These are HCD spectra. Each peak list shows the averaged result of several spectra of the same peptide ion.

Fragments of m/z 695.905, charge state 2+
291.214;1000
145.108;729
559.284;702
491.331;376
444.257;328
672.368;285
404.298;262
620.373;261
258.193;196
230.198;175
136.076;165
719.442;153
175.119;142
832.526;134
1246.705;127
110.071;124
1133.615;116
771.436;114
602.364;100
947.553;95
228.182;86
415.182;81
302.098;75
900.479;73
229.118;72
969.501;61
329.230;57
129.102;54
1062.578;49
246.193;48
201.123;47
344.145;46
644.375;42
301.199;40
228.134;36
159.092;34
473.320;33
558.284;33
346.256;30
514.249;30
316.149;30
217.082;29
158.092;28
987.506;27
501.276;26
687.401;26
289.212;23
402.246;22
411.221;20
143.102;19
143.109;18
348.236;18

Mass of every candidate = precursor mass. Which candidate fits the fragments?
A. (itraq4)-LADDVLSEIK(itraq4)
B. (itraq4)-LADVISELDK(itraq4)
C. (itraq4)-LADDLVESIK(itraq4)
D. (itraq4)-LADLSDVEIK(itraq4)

(itraq4)-LADDLVESIK(itraq4), labeled C. b and y ions with a match: 13 for A, 7 for B, 17 for C and 10 for D.

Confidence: 99%
Peak identities: 291.214: y1, 404.298: y2, 491.331: y3, 620.373: y4, 719.442: y5, 832.526: y6, 947.553: y7, 1062.578: y8, 1133.615: y9, 258.193: b1, 329.230: b2, 444.257: b3, 559.284: b4, 672.368: b5, 771.436: b6, 900.479: b7, 987.506: b8, 473.320: y3-H2O, 602.364: y4-H2O, 969.501: b8-H2O, 230.198: a1, 644.375: a5, 201.123: SI internal, 217.082: ES internal, 229.118: DL internal, 302.098: ADD internal, 316.149: VES internal, 344.145: DDL internal, 415.182: ADDL internal, 145.108: tag ion